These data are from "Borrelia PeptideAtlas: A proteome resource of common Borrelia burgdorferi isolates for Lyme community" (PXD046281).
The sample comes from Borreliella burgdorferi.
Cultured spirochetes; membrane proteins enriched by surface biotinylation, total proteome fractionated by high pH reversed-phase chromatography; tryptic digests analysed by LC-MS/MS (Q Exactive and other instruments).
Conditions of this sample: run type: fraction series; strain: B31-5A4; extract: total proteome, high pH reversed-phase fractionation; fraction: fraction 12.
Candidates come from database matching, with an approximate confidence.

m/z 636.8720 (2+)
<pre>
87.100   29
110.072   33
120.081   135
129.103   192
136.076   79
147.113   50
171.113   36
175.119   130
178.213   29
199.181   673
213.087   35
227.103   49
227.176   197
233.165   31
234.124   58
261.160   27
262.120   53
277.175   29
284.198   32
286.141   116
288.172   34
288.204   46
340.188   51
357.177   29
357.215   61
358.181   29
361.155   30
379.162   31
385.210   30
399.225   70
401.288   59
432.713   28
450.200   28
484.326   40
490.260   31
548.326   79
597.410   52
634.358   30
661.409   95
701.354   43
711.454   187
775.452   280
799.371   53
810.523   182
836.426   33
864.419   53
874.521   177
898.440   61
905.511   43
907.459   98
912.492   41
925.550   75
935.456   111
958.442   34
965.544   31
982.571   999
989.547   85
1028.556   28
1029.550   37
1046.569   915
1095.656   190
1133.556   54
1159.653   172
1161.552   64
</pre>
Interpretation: ILGDVNLM(+15.99)LLR
Posterior probability: 0.99
Mods: oxidation on M8 | Chemical formula: C56H101N15O16S | Error: +1.8 ppm | Share of listed intensity explained: 72% | Bonds covered: 10 of 10 | Observed mass: 1271.729 Da | Order not shown by the fragments: none
Peak annotations:
internal LG: 171.113
y1: 175.119
a2: 199.181
b2: 227.176
b3: 284.198
internal LGD: 286.141
y2: 288.204
internal LGDV: 385.210
b4: 399.225
y3: 401.288
y4-CH4SO: 484.326
y4: 548.326
y5-CH4SO: 597.410
y5: 661.409
y6-CH4SO: 711.454
y6: 775.452
y7-CH4SO: 810.523
y7: 874.521
y8-CH4SO: 925.550
y9-CH4SO: 982.571
y8: 989.547
y9-H2O: 1028.556
y9-NH3: 1029.550
y9: 1046.569
y10-CH4SO: 1095.656
y10: 1159.653